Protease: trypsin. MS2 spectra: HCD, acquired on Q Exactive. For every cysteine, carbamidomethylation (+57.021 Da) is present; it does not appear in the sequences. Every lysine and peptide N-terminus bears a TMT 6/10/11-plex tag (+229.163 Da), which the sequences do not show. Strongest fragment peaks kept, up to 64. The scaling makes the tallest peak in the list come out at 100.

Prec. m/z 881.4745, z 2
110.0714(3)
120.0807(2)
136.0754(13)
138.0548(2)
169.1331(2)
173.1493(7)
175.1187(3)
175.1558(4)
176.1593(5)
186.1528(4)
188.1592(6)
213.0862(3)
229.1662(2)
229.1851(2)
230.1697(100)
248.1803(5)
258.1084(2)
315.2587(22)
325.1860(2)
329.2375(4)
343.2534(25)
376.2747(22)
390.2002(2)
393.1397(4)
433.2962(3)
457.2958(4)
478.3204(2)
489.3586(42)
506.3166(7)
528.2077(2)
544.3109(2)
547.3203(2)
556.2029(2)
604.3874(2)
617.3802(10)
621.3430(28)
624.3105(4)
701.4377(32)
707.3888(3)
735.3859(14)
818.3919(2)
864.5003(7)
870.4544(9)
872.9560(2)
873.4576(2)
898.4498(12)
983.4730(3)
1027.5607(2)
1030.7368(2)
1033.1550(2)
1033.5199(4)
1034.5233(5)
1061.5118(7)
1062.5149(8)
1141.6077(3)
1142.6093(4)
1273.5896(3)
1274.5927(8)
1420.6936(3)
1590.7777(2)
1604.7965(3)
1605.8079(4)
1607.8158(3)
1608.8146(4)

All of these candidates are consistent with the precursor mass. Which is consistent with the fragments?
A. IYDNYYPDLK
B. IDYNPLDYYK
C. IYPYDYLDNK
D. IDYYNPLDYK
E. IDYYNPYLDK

IYDNYYPDLK, labeled A. How many b and y ions match? 14 for A, 6 for B, 3 for C, 6 for D and 7 for E.

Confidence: 99%
Peak identities: 136.0754 immonium Y, 213.0862 internal PD, 230.1697 whole tag, 315.2587 a1, 343.2534 b1, 376.2747 y1, 393.1397 internal YDN, 478.3204 a2, 489.3586 y2, 506.3166 b2, 556.2029 internal YDNY, 604.3874 y3, 621.3430 b3, 701.4377 y4, 707.3888 a4, 735.3859 b4, 864.5003 y5, 870.4544 a5, 872.9560 p-NH3^2, 873.4576 p-NH3^2+i, 898.4498 b5, 1027.5607 y6, 1033.5199 a6, 1061.5118 b6, 1062.5149 b6+i, 1141.6077 y7, 1273.5896 b8